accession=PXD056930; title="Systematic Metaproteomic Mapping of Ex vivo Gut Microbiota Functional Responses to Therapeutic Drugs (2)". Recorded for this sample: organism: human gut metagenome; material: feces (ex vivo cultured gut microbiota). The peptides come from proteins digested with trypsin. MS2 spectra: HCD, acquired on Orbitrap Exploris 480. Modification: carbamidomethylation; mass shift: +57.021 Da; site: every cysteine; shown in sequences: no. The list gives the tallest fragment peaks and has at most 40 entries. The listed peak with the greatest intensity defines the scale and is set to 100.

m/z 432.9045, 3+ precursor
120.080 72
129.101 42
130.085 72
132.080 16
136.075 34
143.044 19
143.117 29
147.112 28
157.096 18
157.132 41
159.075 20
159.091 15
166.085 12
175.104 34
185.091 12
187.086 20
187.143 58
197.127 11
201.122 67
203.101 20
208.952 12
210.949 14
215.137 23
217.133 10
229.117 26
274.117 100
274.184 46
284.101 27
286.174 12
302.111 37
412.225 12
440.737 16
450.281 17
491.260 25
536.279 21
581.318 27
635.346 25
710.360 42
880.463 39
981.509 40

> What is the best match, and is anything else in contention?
{"TTITGLEMFRK": "99%"}

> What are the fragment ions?
imm. F (120.080), y1-H2O (129.101), y1-NH3 (130.085), y1 (147.112), a2 (175.104), b2-H2O (185.091), b2 (203.101), y3-NH3++ (217.133), y6++ (412.225), y7++ (440.737), y3 (450.281), y8++ (491.260), y4 (581.318), y5 (710.360), y7 (880.463), y8 (981.509)

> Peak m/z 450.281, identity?
The peak at m/z 450.281 is y3: the last 3 residues (FRK), charge 1+.

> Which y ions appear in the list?
y1, y3, y4, y5, y6, y7 and y8.

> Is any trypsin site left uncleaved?
1, namely after R10.

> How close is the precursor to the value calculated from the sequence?
Using the theoretical m/z of 432.9042, one obtains an error of +0.7 ppm.